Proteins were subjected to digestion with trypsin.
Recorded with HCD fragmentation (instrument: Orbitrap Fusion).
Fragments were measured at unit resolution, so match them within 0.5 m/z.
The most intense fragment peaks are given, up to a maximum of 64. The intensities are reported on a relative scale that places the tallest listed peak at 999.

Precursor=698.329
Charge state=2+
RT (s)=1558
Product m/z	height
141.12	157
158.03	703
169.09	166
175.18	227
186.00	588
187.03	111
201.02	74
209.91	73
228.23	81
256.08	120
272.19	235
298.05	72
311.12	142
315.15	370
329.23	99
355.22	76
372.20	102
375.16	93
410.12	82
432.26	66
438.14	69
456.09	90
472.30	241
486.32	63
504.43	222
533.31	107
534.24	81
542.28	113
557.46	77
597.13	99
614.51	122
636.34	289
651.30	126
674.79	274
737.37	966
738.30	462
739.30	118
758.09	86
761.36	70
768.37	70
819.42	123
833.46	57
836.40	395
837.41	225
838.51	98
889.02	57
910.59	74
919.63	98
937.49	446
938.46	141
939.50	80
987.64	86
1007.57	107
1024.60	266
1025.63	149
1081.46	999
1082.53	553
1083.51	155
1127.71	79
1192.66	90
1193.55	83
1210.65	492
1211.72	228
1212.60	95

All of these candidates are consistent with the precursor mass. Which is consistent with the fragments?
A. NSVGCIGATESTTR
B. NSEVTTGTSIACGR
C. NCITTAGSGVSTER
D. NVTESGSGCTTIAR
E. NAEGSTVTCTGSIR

E, which is NAEGSTVTCTGSIR. The b and y ion matches total 1 for A, 2 for B, 3 for C, 3 for D and 14 for E.

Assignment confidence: confident, 99%
Annotation: 1081.46 [y(11)+]; 737.37 [y(7)+]; 158.03 [a(2)+]; 186.00 [b(2)+]; 1082.53 [y(11)+ 13C]; 1210.65 [y(12)+]; 738.30 [y(7)+ 13C]; 937.49 [y(9)+]; 836.40 [y(8)+]; 315.15 [b(3)+]; 636.34 [y(6)+]; 1024.60 [y(10)+]; 1211.72 [y(12)+ 13C]; 175.18 [y(1)+]; 837.41 [y(8)+ 13C]; 169.09 [b(2)-NH3+]; 1025.63 [y(10)+ 13C]; 938.46 [y(9)+ 13C]; 819.42 [y(8)-NH3+]; 542.28 [b(6)-H2O+]; 533.31 [y(5)+]; 372.20 [b(4)+]; 375.16 [y(3)+]; 355.22 [b(4)-NH3+]; 298.05 [b(3)-NH3+]; 432.26 [y(4)+]